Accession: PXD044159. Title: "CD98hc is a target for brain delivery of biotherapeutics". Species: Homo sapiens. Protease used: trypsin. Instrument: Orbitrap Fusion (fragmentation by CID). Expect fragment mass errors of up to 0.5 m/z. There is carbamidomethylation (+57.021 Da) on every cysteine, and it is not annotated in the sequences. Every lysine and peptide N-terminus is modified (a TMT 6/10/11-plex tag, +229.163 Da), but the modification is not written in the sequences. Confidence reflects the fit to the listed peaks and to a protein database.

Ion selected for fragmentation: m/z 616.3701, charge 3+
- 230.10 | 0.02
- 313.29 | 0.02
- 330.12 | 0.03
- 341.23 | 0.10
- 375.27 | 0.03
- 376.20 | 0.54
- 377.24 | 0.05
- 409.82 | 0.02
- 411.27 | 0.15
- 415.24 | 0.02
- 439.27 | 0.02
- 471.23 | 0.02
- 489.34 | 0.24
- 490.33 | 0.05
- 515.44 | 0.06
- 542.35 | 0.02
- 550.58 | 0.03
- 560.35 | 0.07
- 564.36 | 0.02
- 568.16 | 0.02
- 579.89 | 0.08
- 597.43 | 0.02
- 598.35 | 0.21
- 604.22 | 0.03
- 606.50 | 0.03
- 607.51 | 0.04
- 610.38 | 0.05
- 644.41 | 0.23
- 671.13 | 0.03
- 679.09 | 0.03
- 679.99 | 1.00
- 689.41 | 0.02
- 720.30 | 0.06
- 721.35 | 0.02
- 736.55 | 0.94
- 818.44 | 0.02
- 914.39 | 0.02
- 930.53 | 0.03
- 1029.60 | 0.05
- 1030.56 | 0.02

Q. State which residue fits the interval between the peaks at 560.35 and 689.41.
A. Peak-to-peak difference 129.06; matches glutamate (E), residue mass 129.04.

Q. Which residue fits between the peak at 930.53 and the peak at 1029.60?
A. The step is 99.07; valine (V) has residue mass 99.07 and matches it.

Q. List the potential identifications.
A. VEYVPLVEEALK 99%

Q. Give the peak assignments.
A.
y_1: 376.20
y_2: 489.34
y_3: 560.35
y_4: 689.41
y_5: 818.44
y_7: 1030.56
b_4: 720.30
b_6: 930.53
b_7: 1029.60
b_7++: 515.44
b_8++: 579.89
b_9++: 644.41
b_10++: 679.99
b_11++: 736.55
y_3-H2O: 542.35
precursor-H2O+++: 610.38
y_1 13C: 377.24
y_2 13C: 490.33
b_4 13C: 721.35